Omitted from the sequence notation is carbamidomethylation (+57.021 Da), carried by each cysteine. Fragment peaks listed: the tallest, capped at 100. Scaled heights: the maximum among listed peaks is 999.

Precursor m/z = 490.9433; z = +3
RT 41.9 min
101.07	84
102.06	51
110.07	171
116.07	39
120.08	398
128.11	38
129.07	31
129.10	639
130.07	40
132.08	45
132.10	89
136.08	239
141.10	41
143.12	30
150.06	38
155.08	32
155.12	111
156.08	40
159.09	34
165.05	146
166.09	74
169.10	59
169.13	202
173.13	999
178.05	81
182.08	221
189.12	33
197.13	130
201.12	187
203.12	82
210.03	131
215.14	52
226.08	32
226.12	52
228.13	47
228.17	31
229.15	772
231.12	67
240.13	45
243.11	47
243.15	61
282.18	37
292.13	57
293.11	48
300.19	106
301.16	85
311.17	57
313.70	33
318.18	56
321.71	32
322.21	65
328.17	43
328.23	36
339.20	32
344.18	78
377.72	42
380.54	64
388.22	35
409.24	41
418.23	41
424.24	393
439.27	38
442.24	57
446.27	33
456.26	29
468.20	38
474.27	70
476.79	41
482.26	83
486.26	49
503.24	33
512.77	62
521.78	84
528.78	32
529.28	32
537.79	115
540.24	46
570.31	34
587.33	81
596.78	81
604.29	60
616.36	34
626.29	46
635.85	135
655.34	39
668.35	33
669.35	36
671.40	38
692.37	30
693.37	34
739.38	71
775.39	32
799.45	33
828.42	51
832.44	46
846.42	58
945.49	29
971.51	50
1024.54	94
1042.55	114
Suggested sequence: SLPVNKTDTSKAPL
Confidence in the match: 99%
PTMs: none
Formula: C64H111N17O22
Calculated mass: 1469.8090 Da
Precursor mass error: -0.6 ppm
Share of listed intensity explained: 35%
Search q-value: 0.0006
Protein match: Autophagy-related protein 2 homolog B (ATG2B, Q96BY7)
Observed mass: 1469.808 Da
Residues whose order the peaks leave open: S1-L2, N5-K6, T7-D8, T9-K11
Ions assigned:
132.10 → y1
229.15 → y2
300.19 → y3
616.36 → y6
832.44 → y8
537.79 → y10^2+
587.33 → y11^2+
635.85 → y12^2+
424.24 → y12^3+
201.12 → b2
282.18 → y3-H2O
528.78 → y10-H2O^2+
529.28 → y10-NH3^2+
173.13 → a2
311.17 → internal PVN
388.22 → internal TSKA
439.27 → internal PVNK
655.34 → internal PVNKTD

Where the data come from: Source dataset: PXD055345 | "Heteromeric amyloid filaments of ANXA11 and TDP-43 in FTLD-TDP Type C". The biological material was derived from Homo sapiens. Recorded for this sample: material: prefrontal cortex, sarkosyl-insoluble filament extract; clinical group: FTLD-TDP type C; extract: sarkosyl-insoluble, chymotrypsin digest; fraction: 2. Proteins were digested with chymotrypsin. Instrument = Q Exactive Plus; fragmentation = HCD.